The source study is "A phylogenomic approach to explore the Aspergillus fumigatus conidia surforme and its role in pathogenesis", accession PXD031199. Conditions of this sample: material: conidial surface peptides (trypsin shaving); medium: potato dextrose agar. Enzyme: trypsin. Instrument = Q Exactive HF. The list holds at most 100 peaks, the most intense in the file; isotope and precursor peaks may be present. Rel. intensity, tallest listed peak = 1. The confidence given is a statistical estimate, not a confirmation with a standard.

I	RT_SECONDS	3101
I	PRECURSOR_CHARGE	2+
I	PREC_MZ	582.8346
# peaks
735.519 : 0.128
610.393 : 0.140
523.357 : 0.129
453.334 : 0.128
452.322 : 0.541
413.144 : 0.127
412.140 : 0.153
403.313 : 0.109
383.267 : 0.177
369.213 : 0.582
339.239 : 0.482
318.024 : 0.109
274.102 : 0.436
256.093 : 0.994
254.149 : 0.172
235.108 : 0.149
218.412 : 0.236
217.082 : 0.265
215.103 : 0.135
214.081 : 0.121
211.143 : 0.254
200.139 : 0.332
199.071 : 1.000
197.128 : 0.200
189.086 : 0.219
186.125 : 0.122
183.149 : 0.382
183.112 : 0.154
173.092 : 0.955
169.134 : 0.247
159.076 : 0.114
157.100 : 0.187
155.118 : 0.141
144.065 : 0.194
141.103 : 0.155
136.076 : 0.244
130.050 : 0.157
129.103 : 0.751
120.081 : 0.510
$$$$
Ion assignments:
* 173.092 = y2+ +GP
* 369.213 = y4+ +PV
* 610.393 = y6+ +KI
* 217.082 = b2+ +DT
* 274.102 = b3+ +G
* 254.149 = y3-H2O+
* 199.071 = b2-H2O+
* 256.093 = b3-H2O+
* 189.086 = a2+
* 339.239 = internal PIK
* 452.322 = internal PIKI
Rank 1: DTGAPIKIPVGP
Chance of being right: 80%
Lower-ranked matches: anything else (prob. 20%)
Neutral mass: 1163.655 Da